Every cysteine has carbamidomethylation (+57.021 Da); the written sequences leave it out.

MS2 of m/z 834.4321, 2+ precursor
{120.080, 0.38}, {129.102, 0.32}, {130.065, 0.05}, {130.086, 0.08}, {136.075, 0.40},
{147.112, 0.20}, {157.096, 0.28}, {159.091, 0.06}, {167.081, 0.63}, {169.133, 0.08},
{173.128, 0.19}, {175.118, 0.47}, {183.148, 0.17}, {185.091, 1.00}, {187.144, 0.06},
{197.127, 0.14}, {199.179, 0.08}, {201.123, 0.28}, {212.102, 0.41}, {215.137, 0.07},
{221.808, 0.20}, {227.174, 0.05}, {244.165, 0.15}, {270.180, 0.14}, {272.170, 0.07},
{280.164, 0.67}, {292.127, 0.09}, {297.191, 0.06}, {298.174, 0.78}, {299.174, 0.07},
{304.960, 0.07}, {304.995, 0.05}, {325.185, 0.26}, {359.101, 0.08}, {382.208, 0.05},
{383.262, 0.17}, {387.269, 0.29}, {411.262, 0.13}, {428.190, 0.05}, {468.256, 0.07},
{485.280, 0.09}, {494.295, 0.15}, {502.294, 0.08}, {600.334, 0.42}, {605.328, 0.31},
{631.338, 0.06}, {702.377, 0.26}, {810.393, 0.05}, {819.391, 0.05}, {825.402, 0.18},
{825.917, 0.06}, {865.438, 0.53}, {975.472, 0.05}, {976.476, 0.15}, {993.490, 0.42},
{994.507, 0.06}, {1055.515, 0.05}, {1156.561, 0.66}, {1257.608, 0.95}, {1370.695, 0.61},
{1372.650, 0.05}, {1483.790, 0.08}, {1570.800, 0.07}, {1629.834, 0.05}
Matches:
1. PSILTYQYAEDVIR (very strong)
Elemental formula: C76H118N18O24 | Mass error: -4.2 ppm | Matched intensity: 70% | Backbone bonds with an ion: 12 of 13 | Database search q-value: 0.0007 | Protein match: Haloacid dehalogenase-like hydrolase domain-containing 5 (Hdhd5, Q91WM2) | Position in protein: 279-292 | Taxon: Mus musculus | Measured neutral mass: 1666.850 Da | Order taken from the database: V12-I13
Peak annotations: 136.075 (imm Y); 157.096 (a2); 167.081 (b2-H2O); 173.128 (SI-CO internal); 175.118 (y1); 185.091 (b2); 187.144 (LT-CO internal); 197.127 (LT-H2O internal); 199.179 (IL-CO internal); 201.123 (SI internal); 215.137 (LT internal); 227.174 (IL internal); 270.180 (a3); 280.164 (b3-H2O); 292.127 (YQ internal); 298.174 (b3); 383.262 (a4); 387.269 (y3); 411.262 (b4); 494.295 (b5-H2O); 502.294 (y4); 631.338 (y5); 702.377 (y6); 825.917 (p-NH3²⁺); 865.438 (y7); 975.472 (y8-H2O); 976.476 (y8-NH3); 993.490 (y8); 1156.561 (y9); 1257.608 (y10); 1370.695 (y11); 1483.790 (y12); 1570.800 (y13)

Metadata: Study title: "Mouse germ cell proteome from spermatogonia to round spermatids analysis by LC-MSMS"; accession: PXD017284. Species sampled: Mus musculus. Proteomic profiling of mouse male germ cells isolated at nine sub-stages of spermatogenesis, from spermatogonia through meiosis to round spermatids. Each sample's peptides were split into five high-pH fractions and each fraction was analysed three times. Sample conditions: material: male germ cells; fraction: fraction 3. The peptides result from digestion with trypsin. Fragmentation: HCD; instrument: Q Exactive HF.